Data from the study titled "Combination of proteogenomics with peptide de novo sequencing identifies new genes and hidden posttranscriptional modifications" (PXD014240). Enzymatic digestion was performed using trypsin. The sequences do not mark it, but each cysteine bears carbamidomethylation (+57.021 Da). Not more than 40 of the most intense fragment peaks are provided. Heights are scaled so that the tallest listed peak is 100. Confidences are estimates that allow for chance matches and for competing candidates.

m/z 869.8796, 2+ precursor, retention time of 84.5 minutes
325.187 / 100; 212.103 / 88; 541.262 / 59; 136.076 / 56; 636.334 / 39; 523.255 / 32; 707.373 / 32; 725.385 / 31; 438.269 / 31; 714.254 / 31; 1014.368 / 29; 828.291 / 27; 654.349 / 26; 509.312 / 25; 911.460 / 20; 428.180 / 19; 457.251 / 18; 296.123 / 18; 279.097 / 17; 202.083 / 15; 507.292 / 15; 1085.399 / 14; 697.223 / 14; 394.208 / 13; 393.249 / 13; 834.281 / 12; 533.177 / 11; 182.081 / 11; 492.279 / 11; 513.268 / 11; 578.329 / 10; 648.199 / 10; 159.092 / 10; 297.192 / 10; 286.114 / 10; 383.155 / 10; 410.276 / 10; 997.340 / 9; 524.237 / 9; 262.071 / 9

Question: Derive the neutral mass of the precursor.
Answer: 1737.745 Da, calculated as (m/z − 1.00728) × 2.

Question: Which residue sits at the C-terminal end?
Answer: Tyrosine, symbol Y.

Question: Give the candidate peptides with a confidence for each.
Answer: DTPNLLAWNGGGCSNY
Probability: 0.99

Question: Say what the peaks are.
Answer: 182.081 -> y1+, 296.123 -> y2+, 383.155 -> y3+, 714.254 -> y7+, 828.291 -> y8+, 1014.368 -> y9+, 1085.399 -> y10+, 428.180 -> b4+, 541.262 -> b5+, 654.349 -> b6+, 725.385 -> b7+, 911.460 -> b8+, 279.097 -> y2-NH3+, 697.223 -> y7-NH3+, 997.340 -> y9-NH3+, 523.255 -> b5-H2O+, 524.237 -> b5-NH3+, 636.334 -> b6-H2O+, 707.373 -> b7-H2O+, 513.268 -> a5+, 202.083 -> int. SN, 212.103 -> int. PN, 286.114 -> int. NGGG, 325.187 -> int. PNL, 438.269 -> int. PNLL, 136.076 -> immonium Y, 159.092 -> immonium W

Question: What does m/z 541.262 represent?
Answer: m/z 541.262 is due to b5+, that is, the first 5 residues (DTPNL), charge 1+.